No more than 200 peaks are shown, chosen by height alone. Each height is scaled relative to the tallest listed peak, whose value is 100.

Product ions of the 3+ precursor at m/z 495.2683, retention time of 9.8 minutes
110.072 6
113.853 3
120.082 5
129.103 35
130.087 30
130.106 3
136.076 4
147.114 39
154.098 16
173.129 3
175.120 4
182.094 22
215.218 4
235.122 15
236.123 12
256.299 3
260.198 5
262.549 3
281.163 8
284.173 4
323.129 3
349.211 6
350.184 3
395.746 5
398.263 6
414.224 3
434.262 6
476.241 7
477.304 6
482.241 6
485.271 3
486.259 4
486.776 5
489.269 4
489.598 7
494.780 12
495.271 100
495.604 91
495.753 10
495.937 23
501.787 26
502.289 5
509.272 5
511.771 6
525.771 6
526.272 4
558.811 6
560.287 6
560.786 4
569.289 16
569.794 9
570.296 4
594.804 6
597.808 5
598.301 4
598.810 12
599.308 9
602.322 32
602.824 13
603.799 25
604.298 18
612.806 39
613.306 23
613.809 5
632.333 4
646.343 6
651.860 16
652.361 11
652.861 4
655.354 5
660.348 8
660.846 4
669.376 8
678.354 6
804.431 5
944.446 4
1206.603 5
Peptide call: unidentified
Precursor neutral mass: 1482.783 Da

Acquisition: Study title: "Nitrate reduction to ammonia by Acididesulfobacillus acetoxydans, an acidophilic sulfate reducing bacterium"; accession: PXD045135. Sample origin: Acididesulfobacillus acetoxydans. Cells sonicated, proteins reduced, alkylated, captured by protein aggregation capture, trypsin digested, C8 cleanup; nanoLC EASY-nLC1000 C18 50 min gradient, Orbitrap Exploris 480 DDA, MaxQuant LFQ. Digest: trypsin. MS2 spectra: HCD, acquired on Orbitrap Exploris 480.